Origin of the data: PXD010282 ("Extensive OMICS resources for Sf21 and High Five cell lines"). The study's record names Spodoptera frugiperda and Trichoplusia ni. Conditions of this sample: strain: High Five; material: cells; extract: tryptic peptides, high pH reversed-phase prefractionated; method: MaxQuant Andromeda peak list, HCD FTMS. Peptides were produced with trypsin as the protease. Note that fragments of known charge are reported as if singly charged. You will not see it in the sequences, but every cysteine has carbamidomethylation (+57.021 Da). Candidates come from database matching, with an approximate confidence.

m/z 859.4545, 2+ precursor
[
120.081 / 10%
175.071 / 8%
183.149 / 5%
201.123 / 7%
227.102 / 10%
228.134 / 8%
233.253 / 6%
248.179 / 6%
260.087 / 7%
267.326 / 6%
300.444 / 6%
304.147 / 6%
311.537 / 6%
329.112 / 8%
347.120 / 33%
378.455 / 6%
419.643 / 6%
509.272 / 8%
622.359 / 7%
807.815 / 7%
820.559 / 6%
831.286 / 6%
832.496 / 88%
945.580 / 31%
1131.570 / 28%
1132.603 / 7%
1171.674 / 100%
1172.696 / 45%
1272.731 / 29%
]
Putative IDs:
  SSGDVTPELPLLQSFK, 99%
Formula: C77H124N18O26
Theoretical neutral mass: 1716.8934 Da
Error: +0.6 ppm
Share of listed intensity explained: 68%
Bond coverage: 8 of 15
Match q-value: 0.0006
Protein match: alpha-glucosidase (LOC113492491, A0A7E5VBV1)
Cleavage: one end was not made by the enzyme
Order taken from the database: G3-D4, P7-E8, P10-L11, Q13-K16
Peak annotations:
509.27 y4
622.36 y5 +L
832.50 y7 +PL
945.58 y8 +L
1171.67 y10 +PE
1272.73 y11 +T
175.07 b2 +SS
347.12 b4 +GD
329.11 b4-H2O
201.12 internal-VT
227.10 internal-PE
260.09 internal-SGD
120.08 F immonium